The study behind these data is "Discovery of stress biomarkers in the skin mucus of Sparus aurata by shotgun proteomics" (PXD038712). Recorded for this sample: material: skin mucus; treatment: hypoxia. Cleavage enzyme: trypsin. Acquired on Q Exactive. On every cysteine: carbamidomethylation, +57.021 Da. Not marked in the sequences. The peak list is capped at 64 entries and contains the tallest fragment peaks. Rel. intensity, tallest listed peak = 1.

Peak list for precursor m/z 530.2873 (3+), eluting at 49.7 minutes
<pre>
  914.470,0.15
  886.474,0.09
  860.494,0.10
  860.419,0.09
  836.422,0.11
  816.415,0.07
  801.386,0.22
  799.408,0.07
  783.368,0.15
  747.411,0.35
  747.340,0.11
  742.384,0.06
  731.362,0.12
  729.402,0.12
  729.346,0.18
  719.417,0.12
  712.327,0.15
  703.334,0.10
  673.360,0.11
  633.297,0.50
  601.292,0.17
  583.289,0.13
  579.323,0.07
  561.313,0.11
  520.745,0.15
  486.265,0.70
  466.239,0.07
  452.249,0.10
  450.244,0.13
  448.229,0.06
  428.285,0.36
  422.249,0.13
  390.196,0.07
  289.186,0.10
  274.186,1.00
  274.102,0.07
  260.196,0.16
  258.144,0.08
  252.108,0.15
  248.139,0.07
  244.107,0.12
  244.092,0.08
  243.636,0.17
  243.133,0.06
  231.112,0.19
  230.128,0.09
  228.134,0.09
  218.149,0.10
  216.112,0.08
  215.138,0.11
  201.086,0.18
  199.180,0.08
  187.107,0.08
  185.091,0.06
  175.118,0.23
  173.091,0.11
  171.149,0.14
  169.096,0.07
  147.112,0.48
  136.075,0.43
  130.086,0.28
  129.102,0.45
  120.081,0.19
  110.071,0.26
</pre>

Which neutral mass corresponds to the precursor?
Applying (m/z − 1.00728) × 3 yields 1587.840 Da.

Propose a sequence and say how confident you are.
VVNHPSLIQDPDVR (prob. 0.99)

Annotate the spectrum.
175.118 [y1]; 274.186 [y2]; 486.265 [y4]; 243.636 [y4^2+]; 601.292 [y5]; 729.346 [y6]; 450.244 [b4]; 747.411 [b7]; 860.494 [b8]; 712.327 [y6-NH3]; 729.402 [b7-H2O]; 171.149 [a2]; 422.249 [a4]; 719.417 [a7]; 448.229 [int(VNHP)]; 110.071 [immonium H]
Probable second peptide in the scan: LNHTIYINNLNEK, charge 3, m/z 529.28; its peaks: 147.112 [y1]; 228.134 [b2]; 390.196 [y3]; 466.239 [b4]; 579.323 [b5]; 731.362 [y6]; 742.384 [b6]